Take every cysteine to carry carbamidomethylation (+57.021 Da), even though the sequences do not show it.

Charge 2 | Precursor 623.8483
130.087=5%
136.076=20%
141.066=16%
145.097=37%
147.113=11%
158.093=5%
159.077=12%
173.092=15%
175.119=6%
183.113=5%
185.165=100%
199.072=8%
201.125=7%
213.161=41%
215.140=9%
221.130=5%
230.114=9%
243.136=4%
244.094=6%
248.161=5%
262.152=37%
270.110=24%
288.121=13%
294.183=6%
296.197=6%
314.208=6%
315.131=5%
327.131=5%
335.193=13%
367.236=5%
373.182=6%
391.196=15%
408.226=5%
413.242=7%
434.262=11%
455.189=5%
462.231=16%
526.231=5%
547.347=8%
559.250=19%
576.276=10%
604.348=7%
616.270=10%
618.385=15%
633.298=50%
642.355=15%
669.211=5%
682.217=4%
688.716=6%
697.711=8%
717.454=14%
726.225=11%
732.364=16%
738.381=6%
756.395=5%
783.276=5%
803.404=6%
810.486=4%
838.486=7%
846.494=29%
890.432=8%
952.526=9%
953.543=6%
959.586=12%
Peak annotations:
- 147.113: y1
- 248.161: y2
- 335.193: y3
- 434.262: y4
- 547.347: y5
- 618.385: y6
- 717.454: y7
- 846.494: y8
- 959.586: y9
- 159.077: b2
- 288.121: b3
- 130.087: y1-17
- 141.066: b2-18
- 270.110: b3-18
- 413.242: internal IEVA
Peptide: ASEIEVAIVSTK
Estimated probability: 99%
Chemical formula: C54H95N13O20
Monoisotopic mass: 1245.6816 Da
Mass error: +0.3 ppm
Cleavages seen: 10 of 11
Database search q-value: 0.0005
Neutral mass: 1245.682 Da
Order not fixed by the main ion series: A1-S2

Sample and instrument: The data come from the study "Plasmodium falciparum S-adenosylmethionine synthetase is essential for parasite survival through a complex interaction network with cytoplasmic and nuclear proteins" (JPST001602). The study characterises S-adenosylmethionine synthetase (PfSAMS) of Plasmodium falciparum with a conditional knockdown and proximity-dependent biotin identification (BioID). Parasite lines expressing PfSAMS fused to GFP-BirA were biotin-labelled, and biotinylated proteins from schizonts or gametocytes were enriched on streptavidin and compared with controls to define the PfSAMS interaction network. Sample conditions: organism: Plasmodium falciparum; strain: NF54; extract: streptavidin pull-down of biotinylated proteins; method: nanoLC-MS/MS Orbitrap Exploris 480 DDA positive mode. Enzyme used for proteolysis: trypsin. Acquired with HCD fragmentation.